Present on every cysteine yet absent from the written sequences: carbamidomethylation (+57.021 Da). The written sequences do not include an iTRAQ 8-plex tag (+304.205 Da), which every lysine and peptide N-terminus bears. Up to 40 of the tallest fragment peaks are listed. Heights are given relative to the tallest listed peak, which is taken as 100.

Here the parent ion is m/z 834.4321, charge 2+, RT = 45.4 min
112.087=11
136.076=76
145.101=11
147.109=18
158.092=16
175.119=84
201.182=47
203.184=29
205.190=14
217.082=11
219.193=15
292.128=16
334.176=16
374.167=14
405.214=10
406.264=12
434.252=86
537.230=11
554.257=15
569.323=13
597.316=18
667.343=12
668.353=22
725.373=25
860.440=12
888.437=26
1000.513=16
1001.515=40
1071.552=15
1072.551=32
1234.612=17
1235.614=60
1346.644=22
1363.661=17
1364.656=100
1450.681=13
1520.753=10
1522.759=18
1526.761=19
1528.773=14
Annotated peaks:
immonium R-NH3 112.087
immonium Y 136.076
y1-NH3 158.092
y1 175.119
int. SE 217.082
int. YAG 292.128
y5++ 334.176
y3-NH3 374.167
int. AGYL 405.214
a1 406.264
b1 434.252
y4-NH3 537.230
y4 554.257
a2 569.323
b2 597.316
y5 667.343
b3 668.353
b4 725.373
a5 860.440
b5 888.437
y8 1000.513
b6 1001.515
y9 1071.552
y10 1234.612
Rank 1: EYAGYLLYSER, confident
Precursor mass error: -0.8 ppm | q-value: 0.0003

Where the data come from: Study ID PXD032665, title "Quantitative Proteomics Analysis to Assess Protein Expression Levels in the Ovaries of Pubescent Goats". Sample species: Capra hircus. Protein cleavage by trypsin. Analysis was carried out on Q Exactive HF.